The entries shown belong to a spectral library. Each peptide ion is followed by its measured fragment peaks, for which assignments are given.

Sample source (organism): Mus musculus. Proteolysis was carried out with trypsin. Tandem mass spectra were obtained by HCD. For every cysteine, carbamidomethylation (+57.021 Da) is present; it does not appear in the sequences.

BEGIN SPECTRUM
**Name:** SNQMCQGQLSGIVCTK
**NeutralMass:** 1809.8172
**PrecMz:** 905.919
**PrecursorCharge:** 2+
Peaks
peak 101.071 I=60 (immonium Q)
peak 129.066 I=8
peak 129.102 I=13 (y1-18)
peak 130.086 I=8 (y1-17)
peak 133.043 I=11 (immonium C(cam))
peak 147.113 I=14 (y1)
peak 171.076 I=7
peak 175.119 I=12
peak 184.108 I=7
peak 185.056 I=7 (b2-17)
peak 189.087 I=10
peak 202.082 I=31 (b2)
peak 219.109 I=18
peak 226.119 I=6
peak 230.150 I=7 (y2-18)
peak 232.111 I=6 (internal QM-28)
peak 243.108 I=9 (internal NQ)
peak 248.160 I=33 (y2)
peak 260.106 I=9 (internal QM)
peak 262.086 I=6 (internal CT)
peak 289.096 I=16 (internal CQ)
peak 292.079 I=7 (internal MC)
peak 305.561 I=6
peak 312.130 I=6 (b3-18)
peak 313.114 I=29 (b3-17)
peak 330.140 I=82 (b3)
peak 368.156 I=14
peak 385.182 I=6
peak 391.164 I=6 (y3-17)
peak 391.193 I=7
peak 403.110 I=10
peak 408.191 I=100 (y3)
peak 420.135 I=11 (internal QMC)
peak 444.154 I=10 (b4-17)
peak 457.146 I=6
peak 461.181 I=26 (b4)
peak 474.175 I=9 (internal CQGQ)
peak 507.259 I=74 (y4)
peak 561.298 I=17
peak 620.344 I=12 (y5)
peak 621.212 I=7 (b5)
peak 676.327 I=9
peak 677.368 I=38 (y6)
peak 764.396 I=62 (y7)
peak 796.372 I=7 (y14-18^2)
peak 846.433 I=12
peak 847.433 I=15
peak 877.480 I=41 (y8)
peak 976.493 I=7
peak 988.514 I=8 (y9-17)
peak 1005.538 I=9 (y9)
peak 1062.560 I=58 (y10)
peak 1075.538 I=7
peak 1076.544 I=8
peak 1077.541 I=10
peak 1082.564 I=7
peak 1173.594 I=15 (y11-17)
peak 1178.591 I=10
peak 1190.622 I=16 (y11)
peak 1278.634 I=7
peak 1279.641 I=10
peak 1333.620 I=7 (y12-17)
peak 1350.649 I=30 (y12)
peak 1481.688 I=14 (y13)
END SPECTRUM
Estimated probability: 0.99

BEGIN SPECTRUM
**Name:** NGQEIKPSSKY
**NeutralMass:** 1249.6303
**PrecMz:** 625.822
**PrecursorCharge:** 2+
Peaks
peak 101.071 I=21 (immonium Q)
peak 110.072 I=9
peak 127.087 I=11
peak 129.102 I=100
peak 135.122 I=30
peak 136.076 I=18 (immonium Y)
peak 144.077 I=6 (a2)
peak 147.113 I=7
peak 155.081 I=11
peak 165.055 I=5
peak 171.076 I=11
peak 172.072 I=13 (b2)
peak 175.119 I=10
peak 182.081 I=10 (y1)
peak 186.087 I=9
peak 189.098 I=8
peak 200.139 I=6
peak 215.139 I=9
peak 216.134 I=10
peak 226.118 I=17
peak 244.129 I=8
peak 266.077 I=6
peak 283.104 I=17 (b3-17)
peak 300.132 I=15 (b3)
peak 305.573 I=8
peak 310.176 I=19 (y2)
peak 315.129 I=5 (internal GQE)
peak 357.224 I=6
peak 388.219 I=10
peak 395.120 I=6
peak 396.188 I=5
peak 400.219 I=25 (internal KPSS)
peak 412.146 I=9 (b4-17)
peak 424.182 I=9
peak 426.245 I=8
peak 429.173 I=18 (b4)
peak 489.260 I=12
peak 517.255 I=47
peak 528.259 I=10
peak 528.314 I=14
peak 535.249 I=6
peak 543.771 I=7
peak 552.279 I=7
peak 568.803 I=6 (y10^2)
peak 581.293 I=35 (y5)
peak 606.311 I=8
peak 614.305 I=5
peak 616.794 I=9
peak 617.303 I=9 (prec-17^2)
peak 628.304 I=9
peak 641.398 I=7
peak 707.359 I=14
peak 709.388 I=16 (y6)
peak 733.350 I=8
peak 756.384 I=5
peak 770.441 I=8
peak 792.446 I=9
peak 796.910 I=6
peak 797.412 I=6
peak 822.471 I=10 (y7)
peak 825.409 I=16
peak 940.431 I=23
peak 951.514 I=11 (y8)
peak 1055.509 I=13
END SPECTRUM
Estimated probability: 0.99

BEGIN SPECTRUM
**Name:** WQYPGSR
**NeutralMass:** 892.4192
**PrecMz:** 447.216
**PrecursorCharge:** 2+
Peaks
peak 101.071 I=5 (immonium Q)
peak 102.055 I=7
peak 103.055 I=3
peak 104.053 I=4
peak 110.071 I=23
peak 112.051 I=3
peak 115.087 I=4
peak 116.983 I=5
peak 120.081 I=61
peak 129.102 I=23
peak 130.065 I=11
peak 131.081 I=4
peak 132.081 I=17
peak 135.122 I=6
peak 136.075 I=15 (immonium Y)
peak 143.117 I=5
peak 147.112 I=4
peak 152.056 I=4
peak 155.081 I=4 (internal PG)
peak 158.092 I=5 (y1-17)
peak 159.076 I=4
peak 159.091 I=100 (immonium W)
peak 165.055 I=4
peak 170.060 I=99
peak 171.076 I=7
peak 175.118 I=21 (y1)
peak 181.061 I=5
peak 182.081 I=7
peak 187.086 I=13
peak 201.123 I=7
peak 204.113 I=25
peak 205.098 I=4
peak 208.615 I=10 (y4^2)
peak 215.118 I=7
peak 219.149 I=16
peak 225.102 I=4
peak 247.144 I=4
peak 255.145 I=4
peak 262.139 I=4
peak 285.134 I=4
peak 287.150 I=3 (a2)
peak 298.118 I=29 (b2-17)
peak 305.577 I=6
peak 315.144 I=21 (b2)
peak 319.171 I=3 (y3)
peak 329.193 I=6
peak 345.172 I=4 (y6-18^2)
peak 358.150 I=3
peak 399.197 I=17 (y4-17)
peak 416.160 I=4
peak 416.224 I=63 (y4)
peak 430.191 I=4
peak 529.292 I=4
peak 535.235 I=6
peak 561.276 I=6 (y5-18)
peak 562.258 I=5 (y5-17)
peak 579.287 I=74 (y5)
peak 614.343 I=3
peak 648.318 I=11
peak 689.335 I=3 (y6-18)
peak 690.319 I=52 (y6-17)
peak 707.345 I=22 (y6)
peak 711.405 I=5
peak 762.351 I=4
END SPECTRUM
Estimated probability: 0.99